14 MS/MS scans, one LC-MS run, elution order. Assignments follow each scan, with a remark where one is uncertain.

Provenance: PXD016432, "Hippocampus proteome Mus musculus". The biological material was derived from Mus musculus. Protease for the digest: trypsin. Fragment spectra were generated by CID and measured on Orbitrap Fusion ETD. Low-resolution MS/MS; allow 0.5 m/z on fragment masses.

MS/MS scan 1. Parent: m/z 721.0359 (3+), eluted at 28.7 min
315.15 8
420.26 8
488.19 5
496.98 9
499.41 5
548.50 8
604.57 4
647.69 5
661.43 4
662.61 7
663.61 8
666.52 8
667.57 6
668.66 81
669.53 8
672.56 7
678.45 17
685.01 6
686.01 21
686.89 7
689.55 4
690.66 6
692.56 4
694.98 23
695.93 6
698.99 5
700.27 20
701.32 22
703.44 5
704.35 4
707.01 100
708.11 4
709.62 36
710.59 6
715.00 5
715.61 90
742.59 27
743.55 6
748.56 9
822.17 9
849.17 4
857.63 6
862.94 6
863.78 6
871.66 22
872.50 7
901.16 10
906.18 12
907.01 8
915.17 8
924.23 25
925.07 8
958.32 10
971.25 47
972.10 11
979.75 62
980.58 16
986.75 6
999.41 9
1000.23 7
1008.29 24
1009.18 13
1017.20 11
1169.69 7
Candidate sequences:
1. [+43.0058]-DRPHEGTRPVHAVFVSEGK (moderate)
Neutral mass: 2160.086 Da
Peak assignments:
420.26 y4
496.98 b8²⁺
668.66 y18³⁺
678.45 b5
698.99 b12²⁺
742.59 y14²⁺
748.56 b13²⁺
822.17 b14²⁺
871.66 b15²⁺
906.18 b16-H2O²⁺
924.23 y17²⁺
979.75 b17²⁺
1008.29 b18²⁺
1169.69 y11

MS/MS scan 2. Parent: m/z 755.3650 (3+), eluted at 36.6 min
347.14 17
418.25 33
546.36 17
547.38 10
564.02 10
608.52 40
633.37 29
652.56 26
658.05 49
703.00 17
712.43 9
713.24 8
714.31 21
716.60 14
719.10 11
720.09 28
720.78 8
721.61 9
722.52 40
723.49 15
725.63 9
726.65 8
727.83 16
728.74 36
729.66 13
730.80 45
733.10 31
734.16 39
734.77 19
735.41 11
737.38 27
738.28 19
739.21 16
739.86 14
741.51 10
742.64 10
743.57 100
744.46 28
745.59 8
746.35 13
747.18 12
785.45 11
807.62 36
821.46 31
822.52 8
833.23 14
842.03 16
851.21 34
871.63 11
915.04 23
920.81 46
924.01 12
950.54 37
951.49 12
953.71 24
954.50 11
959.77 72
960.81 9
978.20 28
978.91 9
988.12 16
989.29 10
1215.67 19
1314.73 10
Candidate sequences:
1. [+43.0058]-KAEGATLSNATGAVESTSQAGDR (weak)
Neutral mass: 2263.073 Da
Peak assignments:
347.14 y3
418.25 y4
546.36 y5
564.02 b12-H2O²⁺
608.52 b13²⁺
633.37 y6
658.05 b14²⁺
714.31 b7
722.52 b15²⁺
734.16 y7
807.62 b17-H2O²⁺
821.46 y8
822.52 y8 M+1
851.21 b18-H2O²⁺
915.04 b19-H2O²⁺
924.01 b19²⁺
950.54 y9
951.49 y9 M+1
959.77 b20²⁺
988.12 b21²⁺
1215.67 b13
1314.73 b14

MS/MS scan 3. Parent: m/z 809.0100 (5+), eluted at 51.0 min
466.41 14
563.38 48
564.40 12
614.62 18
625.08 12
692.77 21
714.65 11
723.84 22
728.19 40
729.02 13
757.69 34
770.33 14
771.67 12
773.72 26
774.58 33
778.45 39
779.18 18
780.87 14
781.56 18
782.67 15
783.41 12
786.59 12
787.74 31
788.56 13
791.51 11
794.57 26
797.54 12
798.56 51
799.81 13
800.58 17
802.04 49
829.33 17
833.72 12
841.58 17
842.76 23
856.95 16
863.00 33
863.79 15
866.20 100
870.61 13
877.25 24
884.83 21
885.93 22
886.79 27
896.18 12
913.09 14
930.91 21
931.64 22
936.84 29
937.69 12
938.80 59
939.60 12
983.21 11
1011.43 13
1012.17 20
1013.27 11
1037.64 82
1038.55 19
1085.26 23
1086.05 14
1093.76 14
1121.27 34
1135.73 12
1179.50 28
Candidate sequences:
1. LYKDDQLLDDGKTLGEC[+57.0215]GFTSQTARPQAPATVGLAFR at M+1 (strong)
Protein match: Elongin-B (Elob, P62869)
Taxon: Mus musculus
Neutral mass: 4040.014 Da (M+1 peak)
Peak assignments:
563.38 y5
564.40 y5 M+1
728.19 y14²⁺
757.69 b20³⁺
778.45 y15²⁺
863.00 b23³⁺
931.64 y9
936.84 y18²⁺
938.80 b25³⁺
983.21 b17²⁺
1011.43 b18²⁺
1085.26 b19²⁺
1135.73 b20²⁺

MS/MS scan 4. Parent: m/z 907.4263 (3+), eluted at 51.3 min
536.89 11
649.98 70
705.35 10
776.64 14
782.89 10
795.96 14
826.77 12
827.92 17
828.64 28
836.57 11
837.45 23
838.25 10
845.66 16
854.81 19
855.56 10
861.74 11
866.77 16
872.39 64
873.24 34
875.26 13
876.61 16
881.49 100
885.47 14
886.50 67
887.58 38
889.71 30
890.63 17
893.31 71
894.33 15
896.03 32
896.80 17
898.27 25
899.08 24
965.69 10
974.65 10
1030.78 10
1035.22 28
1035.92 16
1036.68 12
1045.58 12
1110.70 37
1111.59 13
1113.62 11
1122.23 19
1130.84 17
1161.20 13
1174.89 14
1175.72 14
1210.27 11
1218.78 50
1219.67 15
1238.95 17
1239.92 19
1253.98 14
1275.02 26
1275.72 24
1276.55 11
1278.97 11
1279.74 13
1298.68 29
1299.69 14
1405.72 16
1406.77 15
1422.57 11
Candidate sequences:
1. K[+43.0058]LSEC[+57.0215]LQEVYEPEWPGRDEANK (very weak)
2. [+43.0058]-KLSEC[+57.0215]LQEVYEPEWPGRDEANK (very weak)
Same sequence; the site is what is uncertain.
Neutral mass: 2719.257 Da
Peak assignments for the leading candidate:
536.89 y9²⁺
649.98 y11²⁺
795.96 y13²⁺
845.66 y14²⁺
885.47 b7-NH3
886.50 y8
887.58 y8 M+1
1030.78 y17²⁺
1110.70 y18²⁺
1113.62 b9-NH3
1174.89 y19²⁺
1218.78 y20²⁺
1275.02 y21²⁺
1298.68 y11
1299.69 y11 M+1
1422.57 b11

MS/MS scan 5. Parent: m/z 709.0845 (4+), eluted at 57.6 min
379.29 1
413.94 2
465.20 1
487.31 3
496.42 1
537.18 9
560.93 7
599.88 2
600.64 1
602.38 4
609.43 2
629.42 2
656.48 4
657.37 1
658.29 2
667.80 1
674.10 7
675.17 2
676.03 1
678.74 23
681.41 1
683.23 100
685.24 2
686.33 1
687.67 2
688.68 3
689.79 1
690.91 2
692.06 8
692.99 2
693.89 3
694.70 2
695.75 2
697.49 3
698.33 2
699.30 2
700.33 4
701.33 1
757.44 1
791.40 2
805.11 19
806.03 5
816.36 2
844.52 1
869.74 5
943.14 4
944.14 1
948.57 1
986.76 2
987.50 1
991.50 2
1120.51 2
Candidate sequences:
1. IC[+57.0215]DPGLTSFEPEALGNLVEGMDFH[+57.0215]K (very weak)
2. IC[+57.0215]DPGLTSFEPEALGNLVEGM[+57.0215]DFHK (very weak)
Same sequence; the site is what is uncertain.
Neutral mass: 2832.309 Da
Peak assignments for the leading candidate:
656.48 b6
657.37 b6 M+1
674.10 b12²⁺

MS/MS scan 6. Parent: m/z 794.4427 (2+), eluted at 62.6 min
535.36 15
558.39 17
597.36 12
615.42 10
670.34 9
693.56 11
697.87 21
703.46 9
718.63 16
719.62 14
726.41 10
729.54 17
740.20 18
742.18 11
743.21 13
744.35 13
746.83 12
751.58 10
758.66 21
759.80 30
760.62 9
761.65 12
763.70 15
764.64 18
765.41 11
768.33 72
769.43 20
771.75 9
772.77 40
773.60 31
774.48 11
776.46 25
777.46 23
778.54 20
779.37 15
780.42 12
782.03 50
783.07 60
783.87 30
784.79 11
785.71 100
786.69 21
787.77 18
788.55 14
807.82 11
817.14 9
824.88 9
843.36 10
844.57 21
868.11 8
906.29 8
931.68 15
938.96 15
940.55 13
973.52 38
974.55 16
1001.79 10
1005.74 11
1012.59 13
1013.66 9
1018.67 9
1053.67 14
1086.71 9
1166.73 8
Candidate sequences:
1. [+43.0058]-SVGNTIEPVILFQK (strong)
Precursor mass error: +2.5 ppm
Protein match: Microtubule-associated protein 1B (Map1b, P14873)
Taxon: Mus musculus
Neutral mass: 1586.871 Da
Peak assignments:
535.36 y4
597.36 b6-H2O
615.42 b6
726.41 b7-H2O
729.54 y6-H2O or y13²⁺
785.71 p-H2O²⁺
844.57 y7
940.55 b9
973.52 y8
974.55 y8 M+1
1053.67 b10
1086.71 y9
1166.73 b11

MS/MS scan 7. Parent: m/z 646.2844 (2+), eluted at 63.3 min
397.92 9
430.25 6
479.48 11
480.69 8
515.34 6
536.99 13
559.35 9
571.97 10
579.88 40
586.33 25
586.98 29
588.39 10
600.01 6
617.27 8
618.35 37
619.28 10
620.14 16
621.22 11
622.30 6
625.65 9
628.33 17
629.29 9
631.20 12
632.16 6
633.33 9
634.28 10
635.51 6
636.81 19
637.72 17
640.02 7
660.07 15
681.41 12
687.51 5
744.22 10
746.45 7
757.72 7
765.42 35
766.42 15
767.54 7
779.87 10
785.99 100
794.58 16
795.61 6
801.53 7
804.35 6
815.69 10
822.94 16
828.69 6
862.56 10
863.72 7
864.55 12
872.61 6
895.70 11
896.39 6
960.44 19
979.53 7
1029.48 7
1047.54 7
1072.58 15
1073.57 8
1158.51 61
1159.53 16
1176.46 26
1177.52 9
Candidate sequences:
1. [+43.0058]-MAALEQC[+57.0215]LSEP (strong)
Precursor mass error: -3.2 ppm
Protein match: Neurochondrin (Ncdn, Q9Z0E0)
Taxon: Mus musculus
Neutral mass: 1290.554 Da
Peak assignments:
430.25 b4
559.35 b5
687.51 b6
862.56 y7
863.72 y7 M+1
960.44 b8
1047.54 b9
1158.51 b10-H2O
1176.46 b10
1177.52 b10 M+1

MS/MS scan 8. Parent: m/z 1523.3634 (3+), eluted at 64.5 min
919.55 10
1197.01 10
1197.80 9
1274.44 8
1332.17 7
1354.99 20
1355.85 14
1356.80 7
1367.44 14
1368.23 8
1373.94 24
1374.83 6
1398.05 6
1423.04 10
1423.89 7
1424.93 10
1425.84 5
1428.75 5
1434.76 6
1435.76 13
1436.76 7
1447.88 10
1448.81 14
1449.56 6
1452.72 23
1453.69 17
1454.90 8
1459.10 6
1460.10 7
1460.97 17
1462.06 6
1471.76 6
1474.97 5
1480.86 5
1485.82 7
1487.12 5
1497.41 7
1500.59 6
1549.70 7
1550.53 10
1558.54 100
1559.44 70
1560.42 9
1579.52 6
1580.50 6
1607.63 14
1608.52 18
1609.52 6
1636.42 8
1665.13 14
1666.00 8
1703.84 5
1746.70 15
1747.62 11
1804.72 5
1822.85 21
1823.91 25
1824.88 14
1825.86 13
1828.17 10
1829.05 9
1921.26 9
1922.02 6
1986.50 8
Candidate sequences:
1. LLNQEEGEYYNVPVADADNC[+57.0215]SLLQKFEAC[+57.0215]N[+0.9840]YPLELYER (very weak)
2. LLNQEEGEYYNVPVADADN[+0.9840]C[+57.0215]SLLQKFEAC[+57.0215]NYPLELYER (very weak)
3. LLNQEEGEYYNVPVADADNC[+57.0215]SLLQ[+0.9840]KFEAC[+57.0215]NYPLELYER (very weak)
4. LLNQEEGEYYN[+0.9840]VPVADADNC[+57.0215]SLLQKFEAC[+57.0215]NYPLELYER (very weak)
Same sequence; the site is what is uncertain.
Protein match: Protein kinase C gamma type (Prkcg, P63318)
Taxon: Mus musculus
Neutral mass: 4567.068 Da
Peak assignments for the leading candidate:
919.55 y7
1332.17 y21²⁺
1367.44 y34³⁺ or y22²⁺
1428.75 y11
1434.76 b12-H2O
1435.76 b12-NH3
1436.76 b12-NH3 M+1
1452.72 b12
1453.69 b12 M+1
1460.97 y24²⁺
1485.82 y37³⁺
1549.70 b13
1558.54 y26²⁺
1608.52 y27²⁺
1665.13 y28²⁺
1746.70 y29²⁺
1828.17 y30²⁺
1921.26 y32²⁺ or b33-H2O²⁺

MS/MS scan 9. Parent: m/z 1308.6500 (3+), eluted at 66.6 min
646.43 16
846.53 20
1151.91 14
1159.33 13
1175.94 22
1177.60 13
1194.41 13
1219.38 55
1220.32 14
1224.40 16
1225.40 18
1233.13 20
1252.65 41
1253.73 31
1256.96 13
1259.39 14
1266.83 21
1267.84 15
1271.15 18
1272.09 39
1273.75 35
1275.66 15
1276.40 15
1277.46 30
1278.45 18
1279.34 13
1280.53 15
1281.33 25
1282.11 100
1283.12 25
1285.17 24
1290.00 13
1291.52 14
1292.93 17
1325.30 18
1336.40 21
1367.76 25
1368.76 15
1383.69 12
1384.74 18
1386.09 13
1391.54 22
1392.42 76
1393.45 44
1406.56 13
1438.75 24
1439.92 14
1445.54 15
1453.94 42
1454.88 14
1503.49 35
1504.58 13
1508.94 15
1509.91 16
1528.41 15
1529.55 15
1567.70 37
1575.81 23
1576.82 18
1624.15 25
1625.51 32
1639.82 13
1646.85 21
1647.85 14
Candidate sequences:
1. ILGDYDIKVEQ[+0.9840]AEFSELNLVAHADGTYAVDMQVLR (weak)
2. ILGDYDIKVEQAEFSELN[+0.9840]LVAHADGTYAVDMQVLR (very weak)
Same sequence; the site is what is uncertain.
Neutral mass: 3922.928 Da
Peak assignments for the leading candidate:
646.43 y5
1151.91 y21²⁺
1177.60 y10-H2O
1225.40 y22²⁺
1252.65 y11
1253.73 y11 M+1
1275.66 b11
1290.00 y23²⁺
1325.30 y24²⁺
1367.76 y12
1368.76 y12 M+1
1438.75 y13
1439.92 y13 M+1
1503.49 y27²⁺
1567.70 y28²⁺
1575.81 y14
1576.82 y14 M+1
1639.82 b30²⁺
1646.85 y15
1647.85 y15 M+1

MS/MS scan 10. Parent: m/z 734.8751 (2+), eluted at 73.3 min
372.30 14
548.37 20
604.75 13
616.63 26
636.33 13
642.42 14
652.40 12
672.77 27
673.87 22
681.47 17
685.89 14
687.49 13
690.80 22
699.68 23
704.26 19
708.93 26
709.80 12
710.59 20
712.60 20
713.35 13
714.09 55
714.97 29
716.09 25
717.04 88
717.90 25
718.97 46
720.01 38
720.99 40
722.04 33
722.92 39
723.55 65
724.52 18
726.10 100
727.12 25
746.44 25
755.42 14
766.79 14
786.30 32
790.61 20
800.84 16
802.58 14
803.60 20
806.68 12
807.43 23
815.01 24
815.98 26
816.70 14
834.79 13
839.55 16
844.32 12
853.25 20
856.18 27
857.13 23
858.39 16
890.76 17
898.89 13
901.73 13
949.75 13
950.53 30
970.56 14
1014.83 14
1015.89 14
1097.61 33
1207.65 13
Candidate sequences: no confident match
Neutral mass: 1467.736 Da

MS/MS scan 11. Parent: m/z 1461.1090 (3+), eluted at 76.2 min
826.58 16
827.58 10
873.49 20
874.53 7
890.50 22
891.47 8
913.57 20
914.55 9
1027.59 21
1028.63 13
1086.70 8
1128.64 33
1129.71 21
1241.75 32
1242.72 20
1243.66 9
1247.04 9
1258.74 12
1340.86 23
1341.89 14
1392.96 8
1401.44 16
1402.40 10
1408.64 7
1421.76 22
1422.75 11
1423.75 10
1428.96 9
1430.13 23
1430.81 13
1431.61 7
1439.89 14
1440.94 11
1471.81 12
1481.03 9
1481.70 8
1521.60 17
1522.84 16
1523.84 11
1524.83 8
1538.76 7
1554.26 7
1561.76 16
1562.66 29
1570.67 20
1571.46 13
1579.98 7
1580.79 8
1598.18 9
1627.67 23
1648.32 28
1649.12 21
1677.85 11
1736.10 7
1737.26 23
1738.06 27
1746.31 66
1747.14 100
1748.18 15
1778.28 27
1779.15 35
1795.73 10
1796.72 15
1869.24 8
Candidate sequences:
1. LAELNSYVPVTAYTGPLVEDFLSSFQ[+0.9840]VVVLTNSPLEAQLR (moderate)
Neutral mass: 4380.305 Da
Peak assignments:
826.58 y7
827.58 y7 M+1
873.49 b8-NH3
874.53 b8-NH3 M+1
890.50 b8
891.47 b8 M+1
913.57 y8
914.55 y8 M+1
1027.59 y9
1028.63 y9 M+1
1086.70 b10
1128.64 y10
1129.71 y10 M+1
1241.75 y11
1242.72 y11 M+1
1247.04 y22²⁺
1258.74 b12
1340.86 y12
1341.89 y12 M+1
1392.96 y25-H2O²⁺
1421.76 b13
1422.75 b13 M+1
1439.89 y13
1440.94 y13 M+1
1471.81 b27²⁺ or y27-H2O²⁺
1481.03 y27²⁺
1521.60 b28²⁺
1562.66 y28²⁺
1579.98 b15
1580.79 b15 M+1
1598.18 y29²⁺
1627.67 b30²⁺
1648.32 y30²⁺
1677.85 b31²⁺
1746.31 y32²⁺

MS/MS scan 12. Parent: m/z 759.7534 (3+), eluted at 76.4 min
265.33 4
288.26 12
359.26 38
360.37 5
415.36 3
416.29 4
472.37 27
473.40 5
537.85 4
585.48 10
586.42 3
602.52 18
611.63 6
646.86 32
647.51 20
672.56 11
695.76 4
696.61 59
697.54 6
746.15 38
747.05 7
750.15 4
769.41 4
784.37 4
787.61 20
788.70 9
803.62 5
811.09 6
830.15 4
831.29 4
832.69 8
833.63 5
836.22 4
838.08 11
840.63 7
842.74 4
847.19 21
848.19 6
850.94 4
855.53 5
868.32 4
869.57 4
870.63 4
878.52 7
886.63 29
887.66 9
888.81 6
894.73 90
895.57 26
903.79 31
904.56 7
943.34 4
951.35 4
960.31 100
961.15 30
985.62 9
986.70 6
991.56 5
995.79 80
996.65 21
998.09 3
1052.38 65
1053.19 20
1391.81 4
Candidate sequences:
1. [+43.0058]-VHAELADVLTEAVVDSILAIR (moderate)
Neutral mass: 2276.238 Da
Peak assignments:
288.26 y2
359.26 y3
360.37 y3 M+1
472.37 y4
473.40 y4 M+1
537.85 b10-H2O²⁺
585.48 y5
586.42 y5 M+1
602.52 b11-H2O²⁺
646.86 b12²⁺
672.56 y6
696.61 b13²⁺
746.15 b14²⁺
750.15 y14²⁺
787.61 y7
788.70 y7 M+1
803.62 b15²⁺
838.08 b16-H2O²⁺
847.19 b16²⁺
869.57 y8-NH3
878.52 b8
886.63 y8
887.66 y8 M+1
894.73 b17-H2O²⁺
903.79 b17²⁺
960.31 b18²⁺
985.62 y9
991.56 b9
995.79 b19²⁺
1052.38 b20²⁺
1391.81 b13

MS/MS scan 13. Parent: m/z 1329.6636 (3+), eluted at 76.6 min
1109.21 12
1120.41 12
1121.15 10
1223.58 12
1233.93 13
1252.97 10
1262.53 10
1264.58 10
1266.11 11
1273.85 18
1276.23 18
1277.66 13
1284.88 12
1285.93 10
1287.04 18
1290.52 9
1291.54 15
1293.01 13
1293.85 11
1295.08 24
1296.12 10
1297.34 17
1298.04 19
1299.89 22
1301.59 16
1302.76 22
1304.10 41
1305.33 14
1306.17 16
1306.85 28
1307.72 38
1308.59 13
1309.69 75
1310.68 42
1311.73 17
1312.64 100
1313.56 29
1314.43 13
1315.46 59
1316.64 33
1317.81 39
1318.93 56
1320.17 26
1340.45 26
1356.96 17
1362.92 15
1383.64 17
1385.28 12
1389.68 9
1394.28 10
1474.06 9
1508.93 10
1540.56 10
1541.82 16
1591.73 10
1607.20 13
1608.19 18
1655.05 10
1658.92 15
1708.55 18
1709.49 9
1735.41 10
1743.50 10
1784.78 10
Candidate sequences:
1. LNSAGEVPVLVHGEN[+0.9840]IIC[+57.0215]EATQIIDYLEQTFLDER (very weak)
2. LNSAGEVPVLVHGENIIC[+57.0215]EATQ[+0.9840]IIDYLEQTFLDER (very weak)
Same sequence; the site is what is uncertain.
Neutral mass: 3985.969 Da
Peak assignments for the leading candidate:
1223.58 b23²⁺
1540.56 b28²⁺
1541.82 y12
1655.05 b30²⁺ or y13
1658.92 y28²⁺
1708.55 y29²⁺

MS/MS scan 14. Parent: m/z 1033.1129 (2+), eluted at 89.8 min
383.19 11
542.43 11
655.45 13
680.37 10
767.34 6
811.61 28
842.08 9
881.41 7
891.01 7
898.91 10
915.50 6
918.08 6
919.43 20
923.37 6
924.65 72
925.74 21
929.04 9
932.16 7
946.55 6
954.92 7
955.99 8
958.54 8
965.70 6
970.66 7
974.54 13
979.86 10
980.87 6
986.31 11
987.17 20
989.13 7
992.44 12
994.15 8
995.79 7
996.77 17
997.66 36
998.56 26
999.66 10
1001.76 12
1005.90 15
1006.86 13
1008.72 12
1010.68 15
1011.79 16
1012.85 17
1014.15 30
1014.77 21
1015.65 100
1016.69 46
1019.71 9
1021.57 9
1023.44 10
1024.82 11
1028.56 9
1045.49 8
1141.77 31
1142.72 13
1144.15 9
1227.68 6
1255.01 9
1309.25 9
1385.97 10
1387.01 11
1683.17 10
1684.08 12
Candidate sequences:
1. [+43.0058]-IILPSLMLLPLTWLSSPK (weak)
Neutral mass: 2064.211 Da
Peak assignments:
383.19 b3
680.37 b6
811.61 b7
842.08 y15²⁺
898.91 y16²⁺
924.65 b8
925.74 b8 M+1
1010.68 y9-H2O
1019.71 b9-H2O
1028.56 y9
1141.77 y10
1142.72 y10 M+1
1255.01 y11
1385.97 y12
1683.17 y15
1684.08 y15 M+1